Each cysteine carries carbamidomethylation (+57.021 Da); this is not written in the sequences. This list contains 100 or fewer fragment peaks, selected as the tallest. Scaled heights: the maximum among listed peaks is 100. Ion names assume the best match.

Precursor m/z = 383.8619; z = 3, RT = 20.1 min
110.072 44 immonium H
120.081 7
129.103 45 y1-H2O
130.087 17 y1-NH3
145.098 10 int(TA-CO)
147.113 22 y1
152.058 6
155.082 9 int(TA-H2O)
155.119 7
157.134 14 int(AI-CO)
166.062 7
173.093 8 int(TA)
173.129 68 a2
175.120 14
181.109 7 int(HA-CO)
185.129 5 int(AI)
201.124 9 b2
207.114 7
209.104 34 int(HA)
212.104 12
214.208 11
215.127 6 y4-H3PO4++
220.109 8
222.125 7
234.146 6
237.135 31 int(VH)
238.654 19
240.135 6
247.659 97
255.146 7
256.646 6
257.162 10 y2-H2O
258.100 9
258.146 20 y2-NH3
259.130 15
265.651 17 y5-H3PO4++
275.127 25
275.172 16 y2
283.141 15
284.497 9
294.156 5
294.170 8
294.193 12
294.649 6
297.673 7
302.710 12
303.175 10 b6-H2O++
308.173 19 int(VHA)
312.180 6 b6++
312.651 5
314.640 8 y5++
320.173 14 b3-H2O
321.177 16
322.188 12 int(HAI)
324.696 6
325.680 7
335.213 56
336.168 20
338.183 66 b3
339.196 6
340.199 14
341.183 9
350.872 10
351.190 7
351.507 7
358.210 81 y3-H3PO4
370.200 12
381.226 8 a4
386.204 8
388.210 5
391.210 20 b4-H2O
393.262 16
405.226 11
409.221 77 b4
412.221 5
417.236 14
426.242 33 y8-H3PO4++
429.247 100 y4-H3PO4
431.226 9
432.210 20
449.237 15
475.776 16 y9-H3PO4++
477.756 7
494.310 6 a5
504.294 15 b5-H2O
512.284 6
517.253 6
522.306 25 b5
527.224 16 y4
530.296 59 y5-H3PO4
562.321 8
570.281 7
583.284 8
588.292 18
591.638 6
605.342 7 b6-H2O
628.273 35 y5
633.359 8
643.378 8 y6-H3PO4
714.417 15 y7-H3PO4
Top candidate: TVHAITAT[+79.9663]QK, probability 0.99
Elemental formula: C46H81N14O18P
Precursor mass error: +4.2 ppm
Matched intensity: 60%
Cleavages seen: 7 of 9
Source protein: Glyceraldehyde-3-phosphate dehydrogenase (GAPDH, P04406)
Taxon: Homo sapiens
Observed mass: 1148.564 Da
Cleavage: one end was not made by the enzyme
Residues the ladder does not order: T1-V2, A7-T8

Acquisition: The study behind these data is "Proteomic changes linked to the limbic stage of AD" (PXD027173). Derived from Homo sapiens. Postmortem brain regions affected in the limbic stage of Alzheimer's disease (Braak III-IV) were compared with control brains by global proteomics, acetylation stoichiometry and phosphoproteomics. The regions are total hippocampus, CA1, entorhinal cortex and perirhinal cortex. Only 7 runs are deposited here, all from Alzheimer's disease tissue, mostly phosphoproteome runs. Experimental condition: material: brain tissue, perirhinal cortex; clinical group: Alzheimer's disease (Braak stage III-IV); extract: Fe(III)-IMAC phosphopeptide enrichment. Proteins were digested with trypsin. The peptide ions were fragmented by HCD; the mass spectrometer was Q Exactive HF.